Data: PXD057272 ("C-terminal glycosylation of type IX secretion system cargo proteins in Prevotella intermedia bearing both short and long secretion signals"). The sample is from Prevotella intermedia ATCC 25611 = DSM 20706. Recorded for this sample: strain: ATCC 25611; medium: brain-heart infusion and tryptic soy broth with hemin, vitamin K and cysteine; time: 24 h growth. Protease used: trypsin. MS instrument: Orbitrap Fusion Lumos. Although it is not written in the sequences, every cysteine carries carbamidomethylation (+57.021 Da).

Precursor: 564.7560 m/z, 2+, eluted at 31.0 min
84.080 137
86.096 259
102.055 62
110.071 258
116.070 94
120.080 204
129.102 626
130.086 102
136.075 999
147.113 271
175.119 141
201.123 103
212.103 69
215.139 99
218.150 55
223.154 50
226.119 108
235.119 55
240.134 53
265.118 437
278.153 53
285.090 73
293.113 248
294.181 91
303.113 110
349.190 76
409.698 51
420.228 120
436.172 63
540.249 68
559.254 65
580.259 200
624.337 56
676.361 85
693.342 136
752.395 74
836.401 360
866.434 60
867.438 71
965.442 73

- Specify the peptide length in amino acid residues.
  A total of 9 residues.

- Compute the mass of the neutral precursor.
  Mass (neutral) 1127.497 Da, computed as (m/z − 1.00728) × 2.

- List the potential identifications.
  YEE[+14.0157]ICAAMK, 0.90

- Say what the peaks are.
  147.113 is y1+, 278.153 is y2+, 349.190 is y3+, 420.228 is y4+, 580.259 is y5+, 693.342 is y6+, 836.401 is y7+, 965.442 is y8+, 293.113 is b2+, 436.172 is b3+, 129.102 is y1-H2O+, 130.086 is y1-NH3+, 409.698 is y7-H2O++, 265.118 is a2+, 303.113 is CAA internal, 84.080 is immonium K-NH3, 86.096 is immonium L/I, 102.055 is immonium E, 136.075 is immonium Y

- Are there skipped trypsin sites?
  Missed cleavages: none.

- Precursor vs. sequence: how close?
  Error -1.5 ppm vs. calculated m/z 564.7568.

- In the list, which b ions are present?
  b2 and b3.